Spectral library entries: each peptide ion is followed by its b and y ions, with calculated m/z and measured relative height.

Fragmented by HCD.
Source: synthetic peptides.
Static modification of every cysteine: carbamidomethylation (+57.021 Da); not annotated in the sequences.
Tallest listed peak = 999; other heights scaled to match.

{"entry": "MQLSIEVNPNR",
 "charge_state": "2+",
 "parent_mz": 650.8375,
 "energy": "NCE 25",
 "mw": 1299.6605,
 "m_z": [1169.627,1041.569,928.485,915.460,841.453,801.417,728.369,702.349,599.326,585.317,573.307,521.288,500.258,460.222,421.230,386.215,373.190,289.162,260.106,175.119],
 "intensity": [30,999,852,20,322,25,552,44,229,54,36,50,266,105,18,192,319,6,953,16],
 "ion": ["y10","y9","y8","b8","y7","b7","y6","b6","y5","y10++","b5","y9++","y4","b4","y7++","y3","b3","y2","b2","y1"]}

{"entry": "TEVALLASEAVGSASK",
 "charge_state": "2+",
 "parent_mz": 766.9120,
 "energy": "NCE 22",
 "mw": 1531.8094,
 "m_z": [1302.726,1228.642,1203.658,1141.610,1132.621,1084.589,1019.537,985.520,914.483,906.453,835.416,785.440,748.384,698.408,651.867,627.371,619.341,566.814,548.304,514.287,449.235,401.203,392.214,330.166,305.182,234.145,231.098,147.113],
 "intensity": [109,13,272,92,274,114,673,127,44,999,671,72,182,244,87,335,163,10,162,350,298,241,155,212,72,77,246,37],
 "ion": ["y14","b13","y13","b12","y12","b11","y11","b10","b9","y10","y9","b8","y8","b7","y14++","b6","y7","y12++","y6","b5","y5","b4","y4","b3","y3","y2","b2","y1"]}

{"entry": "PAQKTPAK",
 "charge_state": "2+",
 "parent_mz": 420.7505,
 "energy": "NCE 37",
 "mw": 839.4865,
 "m_z": [743.441,672.404,169.097,147.113],
 "intensity": [914,678,999,821],
 "ion": ["y7","y6","b2","y1"]}

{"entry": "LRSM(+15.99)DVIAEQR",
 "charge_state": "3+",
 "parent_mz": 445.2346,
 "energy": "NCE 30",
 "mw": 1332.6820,
 "m_z": [831.439,718.355,619.287,616.341,504.260,503.257,432.220,359.681,310.147,308.674,303.178,270.192,252.634,252.132,175.119],
 "intensity": [56,411,664,713,265,999,192,89,210,61,218,33,51,26,99],
 "ion": ["b7","b6","b5","y5","b4","y4","y3","b6++","b5++","y5++","y2","b2","b4++","y4++","y1"]}